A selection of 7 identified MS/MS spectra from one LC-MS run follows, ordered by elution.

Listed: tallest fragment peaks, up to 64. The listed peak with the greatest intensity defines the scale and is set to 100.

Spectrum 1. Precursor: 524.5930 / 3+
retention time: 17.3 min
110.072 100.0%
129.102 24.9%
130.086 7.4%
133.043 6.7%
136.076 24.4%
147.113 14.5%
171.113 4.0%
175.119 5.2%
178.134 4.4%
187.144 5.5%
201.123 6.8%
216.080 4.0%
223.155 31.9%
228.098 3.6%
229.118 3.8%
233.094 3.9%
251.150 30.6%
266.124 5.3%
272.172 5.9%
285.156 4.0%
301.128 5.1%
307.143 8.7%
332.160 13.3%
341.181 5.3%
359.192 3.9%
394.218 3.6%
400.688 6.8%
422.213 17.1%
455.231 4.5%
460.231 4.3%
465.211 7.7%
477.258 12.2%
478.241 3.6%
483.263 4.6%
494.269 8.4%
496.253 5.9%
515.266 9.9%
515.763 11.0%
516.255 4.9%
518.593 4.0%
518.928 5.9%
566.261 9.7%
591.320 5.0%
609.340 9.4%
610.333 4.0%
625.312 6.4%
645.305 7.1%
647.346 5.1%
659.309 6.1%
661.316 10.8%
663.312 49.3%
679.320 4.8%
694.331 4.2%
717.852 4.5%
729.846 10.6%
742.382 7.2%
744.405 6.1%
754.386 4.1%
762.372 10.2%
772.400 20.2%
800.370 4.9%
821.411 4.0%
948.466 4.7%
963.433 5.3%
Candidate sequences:
  HLGSTIYHPTGTC[Carbamidomethyl]K	99%
Labelled peaks: 110.072 is Imm-H, 663.312 is y6+, 223.155 is a2+, 251.150 is b2+, 129.102 is y1-H2O+, 136.076 is Imm-Y, 772.400 is b7+, 147.113 is y1+, 332.160 is y6++, 661.316 is y12++, 566.261 is y5+, 609.340 is b6+, 307.143 is y2+, 465.211 is y4+, 130.086 is y1-NH3+, 645.305 is y6-H2O+, 400.688 is y7++, 133.043 is Imm-C(cam), 744.405 is a7+, 518.928 is precursor-H2O+++ M+1, 496.253 is b5+, 963.433 is y8+, 301.128 is int. YH, 591.320 is b6-H2O+, 800.370 is y7+, 717.852 is y13++, 455.231 is b8++, 754.386 is b7-H2O+, 518.593 is precursor-H2O+++, 171.113 is int. LG, 359.192 is int. LGST, 478.241 is b5-H2O+

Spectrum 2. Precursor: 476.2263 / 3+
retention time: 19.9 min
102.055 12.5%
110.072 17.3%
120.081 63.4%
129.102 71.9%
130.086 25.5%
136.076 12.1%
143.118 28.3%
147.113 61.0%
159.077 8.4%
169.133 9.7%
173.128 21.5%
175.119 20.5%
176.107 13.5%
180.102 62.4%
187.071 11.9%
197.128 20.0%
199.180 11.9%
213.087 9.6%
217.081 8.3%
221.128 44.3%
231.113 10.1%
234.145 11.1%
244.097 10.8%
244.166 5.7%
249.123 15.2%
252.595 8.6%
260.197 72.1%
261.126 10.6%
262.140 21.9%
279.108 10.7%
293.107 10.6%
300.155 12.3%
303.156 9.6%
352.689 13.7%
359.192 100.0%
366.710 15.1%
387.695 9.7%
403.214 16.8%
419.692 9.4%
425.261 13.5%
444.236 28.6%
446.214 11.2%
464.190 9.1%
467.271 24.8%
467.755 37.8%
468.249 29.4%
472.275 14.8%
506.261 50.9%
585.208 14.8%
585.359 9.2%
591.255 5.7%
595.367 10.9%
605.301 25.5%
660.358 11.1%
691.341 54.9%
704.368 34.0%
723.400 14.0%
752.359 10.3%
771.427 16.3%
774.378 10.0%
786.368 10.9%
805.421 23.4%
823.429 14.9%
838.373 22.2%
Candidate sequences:
  GHM[Oxidation]NEAGELIPDK	99%
Labelled peaks: 359.192 is y3+, 129.102 is y1-H2O+, 180.102 is y3++, 147.113 is y1+, 130.086 is y1-NH3+, 262.140 is y2+, 110.072 is Imm-H, 771.427 is y7+, 472.275 is y4+, 585.208 is b5+, 102.055 is Imm-E, 300.155 is int. GEL, 293.107 is b5++, 585.359 is y5+

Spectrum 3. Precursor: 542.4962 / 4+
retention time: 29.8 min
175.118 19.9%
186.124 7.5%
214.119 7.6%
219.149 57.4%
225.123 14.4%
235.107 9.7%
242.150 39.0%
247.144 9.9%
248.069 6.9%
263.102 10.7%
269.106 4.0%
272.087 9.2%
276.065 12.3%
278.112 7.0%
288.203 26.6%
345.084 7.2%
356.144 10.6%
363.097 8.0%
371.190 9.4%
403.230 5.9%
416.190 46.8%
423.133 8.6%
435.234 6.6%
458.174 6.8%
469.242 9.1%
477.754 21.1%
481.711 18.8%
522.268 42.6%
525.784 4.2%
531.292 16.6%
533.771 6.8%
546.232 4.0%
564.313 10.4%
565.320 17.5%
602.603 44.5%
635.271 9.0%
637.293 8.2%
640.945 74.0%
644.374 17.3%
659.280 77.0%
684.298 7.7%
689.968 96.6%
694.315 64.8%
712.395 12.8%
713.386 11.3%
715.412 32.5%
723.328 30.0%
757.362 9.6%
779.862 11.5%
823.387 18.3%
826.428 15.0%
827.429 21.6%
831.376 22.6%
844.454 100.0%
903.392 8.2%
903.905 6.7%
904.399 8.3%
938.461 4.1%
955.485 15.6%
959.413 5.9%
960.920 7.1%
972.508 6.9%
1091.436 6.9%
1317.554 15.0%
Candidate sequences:
  VFDC[Carbamidomethyl]SLKPEEMHGDSPYR	99%
Labelled peaks: 689.968 is y17+++, 659.280 is y11++, 640.945 is y16+++, 694.315 is y6+, 219.149 is a2+, 416.190 is y7++, 602.603 is y15+++, 522.268 is y4+, 723.328 is y12++, 831.376 is y7+, 175.118 is y1+, 481.711 is y8++, 823.387 is y14++, 1317.554 is y11+, 276.065 is int. DC[Carbamidomethyl], 779.862 is y13++, 263.102 is int. FD, 356.144 is int. PEE, 247.144 is b2+, 235.107 is int. FD-CO, 423.133 is int. FDC[Carbamidomethyl], 903.392 is y15++, 637.293 is y5+, 363.097 is int. DC[Carbamidomethyl]S, 345.084 is int. DC[Carbamidomethyl]S-H2O, 960.920 is y16++, 248.069 is int. C[Carbamidomethyl]S, 435.234 is y3+, 269.106 is int. MH, 546.232 is y9++
Apparently also in the isolation window: LQEALQDLR (2+, m/z 543.30): 242.150 is b2+, 288.203 is y2+, 371.190 is b3+, 403.230 is y3+, 531.292 is y4+, 644.374 is y5+, 715.412 is y6+, 844.454 is y7+, 972.508 is y8+

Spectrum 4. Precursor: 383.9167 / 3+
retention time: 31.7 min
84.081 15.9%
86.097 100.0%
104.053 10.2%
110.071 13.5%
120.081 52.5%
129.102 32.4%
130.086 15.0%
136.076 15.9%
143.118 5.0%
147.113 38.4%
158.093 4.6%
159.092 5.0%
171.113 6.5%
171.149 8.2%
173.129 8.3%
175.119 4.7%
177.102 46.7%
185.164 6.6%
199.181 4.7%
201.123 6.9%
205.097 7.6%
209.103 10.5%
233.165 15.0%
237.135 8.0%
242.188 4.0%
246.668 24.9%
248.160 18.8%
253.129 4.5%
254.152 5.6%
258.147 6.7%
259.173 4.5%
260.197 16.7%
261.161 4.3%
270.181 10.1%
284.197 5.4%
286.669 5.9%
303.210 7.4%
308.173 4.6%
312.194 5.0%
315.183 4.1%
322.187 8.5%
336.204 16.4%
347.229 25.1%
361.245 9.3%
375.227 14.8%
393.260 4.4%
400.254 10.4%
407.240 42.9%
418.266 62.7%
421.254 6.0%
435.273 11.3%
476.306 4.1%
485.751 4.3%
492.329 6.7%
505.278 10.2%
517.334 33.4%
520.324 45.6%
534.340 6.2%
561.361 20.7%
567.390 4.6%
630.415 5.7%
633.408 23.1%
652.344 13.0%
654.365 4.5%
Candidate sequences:
  VVHAILVASLK	99%
Labelled peaks: 86.097 is Imm-L/I, 418.266 is y4+, 520.324 is b5+, 407.240 is b4+, 147.113 is y1+, 517.334 is y5+, 129.102 is y1-H2O+, 347.229 is y3+, 633.408 is b6+, 260.197 is y2+, 336.204 is b3+, 84.081 is Imm-K-NH3, 130.086 is y1-NH3+, 110.071 is Imm-H, 435.273 is int. HAIL, 209.103 is int. HA, 400.254 is y4-H2O+, 322.187 is int. HAI, 171.149 is a2+, 237.135 is int. VH, 201.123 is y4-NH3++, 258.147 is int. VAS, 492.329 is a5+, 171.113 is int. VA, 421.254 is int. VHAI, 630.415 is y6+, 284.197 is int. LVA, 143.118 is int. VA-CO, 308.173 is int. VHA, 259.173 is y5++, 476.306 is y9++, 242.188 is y2-H2O+

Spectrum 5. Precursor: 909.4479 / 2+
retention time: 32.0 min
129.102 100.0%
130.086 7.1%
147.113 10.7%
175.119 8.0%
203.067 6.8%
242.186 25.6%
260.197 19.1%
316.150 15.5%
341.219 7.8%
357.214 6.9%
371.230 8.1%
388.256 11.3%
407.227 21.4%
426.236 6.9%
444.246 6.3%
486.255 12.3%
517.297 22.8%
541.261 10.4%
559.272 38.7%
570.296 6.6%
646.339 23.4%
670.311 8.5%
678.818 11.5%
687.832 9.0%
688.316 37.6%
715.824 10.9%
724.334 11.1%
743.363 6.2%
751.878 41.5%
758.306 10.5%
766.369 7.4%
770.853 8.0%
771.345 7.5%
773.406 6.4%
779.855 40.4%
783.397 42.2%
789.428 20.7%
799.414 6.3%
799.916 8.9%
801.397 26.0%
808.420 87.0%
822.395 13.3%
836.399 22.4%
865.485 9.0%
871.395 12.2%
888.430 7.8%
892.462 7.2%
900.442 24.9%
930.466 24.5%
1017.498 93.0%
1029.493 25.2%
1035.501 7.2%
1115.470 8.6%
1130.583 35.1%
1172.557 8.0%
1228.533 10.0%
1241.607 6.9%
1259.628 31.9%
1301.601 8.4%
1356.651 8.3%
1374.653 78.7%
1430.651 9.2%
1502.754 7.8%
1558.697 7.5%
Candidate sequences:
  SDLKDEISFHEEQIK	99%
Labelled peaks: 129.102 is y1-H2O+, 1017.498 is y8+, 808.420 is y13++, 1374.653 is y11+, 783.397 is y6+, 751.878 is y12++, 779.855 is b13++, 559.272 is b5+, 688.316 is b6+, 1130.583 is y9+, 1259.628 is y10+, 801.397 is b7+, 242.186 is y2-H2O+, 900.442 is precursor-H2O++, 930.466 is y7+, 646.339 is y5+, 517.297 is y4+, 836.399 is b14++, 260.197 is y2+, 316.150 is b3+, 486.255 is int. LKDE, 871.395 is b8-NH3+, 678.818 is y11-H2O++, 388.256 is y3+, 715.824 is b12++, 147.113 is y1+, 541.261 is b5-H2O+, 1430.651 is b12+, 687.832 is y11++, 799.916 is y13-NH3++, 670.311 is b6-H2O+, 1301.601 is b11+, 1356.651 is y11-H2O+, 371.230 is y3-NH3+, 770.853 is b13-H2O++, 1172.557 is b10+, 888.430 is b8+, 1502.754 is y12+, 1558.697 is b13+, 771.345 is b13-NH3++, 766.369 is y6-NH3+, 1035.501 is b9+, 130.086 is y1-NH3+, 1241.607 is y10-H2O+, 357.214 is int. DLK, 426.236 is b4-H2O+, 203.067 is b2+, 773.406 is a7+, 444.246 is b4+, 799.414 is y13-H2O++, 743.363 is y12-NH3++

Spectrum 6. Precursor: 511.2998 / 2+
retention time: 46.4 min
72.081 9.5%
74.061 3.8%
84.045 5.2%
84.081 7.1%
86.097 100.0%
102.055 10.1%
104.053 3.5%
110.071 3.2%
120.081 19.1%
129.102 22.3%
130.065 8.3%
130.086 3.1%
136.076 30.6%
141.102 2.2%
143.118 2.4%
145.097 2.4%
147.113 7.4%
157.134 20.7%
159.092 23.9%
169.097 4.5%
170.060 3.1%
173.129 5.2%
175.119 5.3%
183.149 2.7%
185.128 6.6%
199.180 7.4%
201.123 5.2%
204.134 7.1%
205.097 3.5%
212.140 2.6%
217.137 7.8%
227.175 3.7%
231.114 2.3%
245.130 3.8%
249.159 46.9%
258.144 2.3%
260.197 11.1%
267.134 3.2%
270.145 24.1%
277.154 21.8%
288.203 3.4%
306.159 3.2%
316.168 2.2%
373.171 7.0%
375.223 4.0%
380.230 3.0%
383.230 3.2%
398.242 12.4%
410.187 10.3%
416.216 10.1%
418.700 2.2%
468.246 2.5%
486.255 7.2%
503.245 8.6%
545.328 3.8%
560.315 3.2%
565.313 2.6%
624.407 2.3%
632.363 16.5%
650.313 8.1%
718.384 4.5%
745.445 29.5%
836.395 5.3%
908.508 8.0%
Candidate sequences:
  IYLSGIDIK	99%
Labelled peaks: 86.097 is Imm-L/I, 249.159 is a2+, 136.076 is Imm-Y, 745.445 is y7+, 129.102 is y1-H2O+, 277.154 is b2+, 632.363 is y6+, 260.197 is y2+, 908.508 is y8+, 147.113 is y1+, 84.081 is Imm-K-NH3, 373.171 is int. SGID, 201.123 is int. LS, 173.129 is int. LS-CO, 375.223 is y3+, 545.328 is y5+, 130.086 is y1-NH3+, 258.144 is int. LSG

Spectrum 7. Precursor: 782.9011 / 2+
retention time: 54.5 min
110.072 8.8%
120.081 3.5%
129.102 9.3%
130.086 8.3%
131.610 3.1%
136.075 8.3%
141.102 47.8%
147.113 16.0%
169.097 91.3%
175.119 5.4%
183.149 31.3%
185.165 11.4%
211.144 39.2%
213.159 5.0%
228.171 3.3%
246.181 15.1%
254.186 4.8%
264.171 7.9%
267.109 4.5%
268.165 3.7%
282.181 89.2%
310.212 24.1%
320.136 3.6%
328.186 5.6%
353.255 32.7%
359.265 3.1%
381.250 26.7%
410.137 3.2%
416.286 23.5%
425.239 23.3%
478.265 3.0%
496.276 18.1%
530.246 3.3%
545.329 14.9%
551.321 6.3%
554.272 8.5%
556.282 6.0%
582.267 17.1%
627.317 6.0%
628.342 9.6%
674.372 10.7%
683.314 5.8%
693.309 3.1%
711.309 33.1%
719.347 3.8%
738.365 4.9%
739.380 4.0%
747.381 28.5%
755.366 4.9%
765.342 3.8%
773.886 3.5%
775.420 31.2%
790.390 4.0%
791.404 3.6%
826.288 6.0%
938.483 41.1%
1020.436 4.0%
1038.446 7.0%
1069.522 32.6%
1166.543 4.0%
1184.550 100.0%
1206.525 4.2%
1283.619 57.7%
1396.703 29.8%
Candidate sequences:
  APLVDMYTEEGLVK	99%
Labelled peaks: 1184.550 is y10+, 169.097 is b2+, 282.181 is b3+, 1283.619 is y11+, 141.102 is a2+, 938.483 is y8+, 211.144 is int. PL, 353.255 is a4+, 1069.522 is y9+, 183.149 is int. PL-CO, 775.420 is y7+, 1396.703 is y12+, 747.381 is y13++, 381.250 is b4+, 310.212 is int. PLV, 416.286 is y4+, 425.239 is int. PLVD, 496.276 is b5+, 147.113 is y1+, 246.181 is y2+, 545.329 is y5+, 185.165 is int. LV-CO, 674.372 is y6+, 129.102 is y1-H2O+, 136.075 is Imm-Y, 130.086 is y1-NH3+, 264.171 is b3-H2O+, 556.282 is int. PLVDM, 627.317 is b6+, 328.186 is int. LVD, 213.159 is int. LV, 254.186 is a3+, 1206.525 is b11+, 1166.543 is y10-H2O+, 719.347 is int. PLVDMY, 228.171 is y2-H2O+, 410.137 is int. DMY, 359.265 is y3+, 478.265 is b5-H2O+

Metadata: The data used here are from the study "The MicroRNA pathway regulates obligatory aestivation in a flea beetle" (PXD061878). The sample derives from Psylliodes chrysocephalus. The study asks whether the microRNA pathway regulates obligatory summer dormancy (aestivation) in the cabbage stem flea beetle. Female adults fed dsRNA against Dicer-1 and Drosha, or control dsRNA against GFP, were sampled before aestivation (5 days) and during aestivation (15 days), with controls also at 30 days. Whole-body proteomes were compared by label-free quantification. Conditions of this sample: material: whole body, adult females (pool of 4). Enzyme: trypsin. Recorded with HCD fragmentation (instrument: Q Exactive).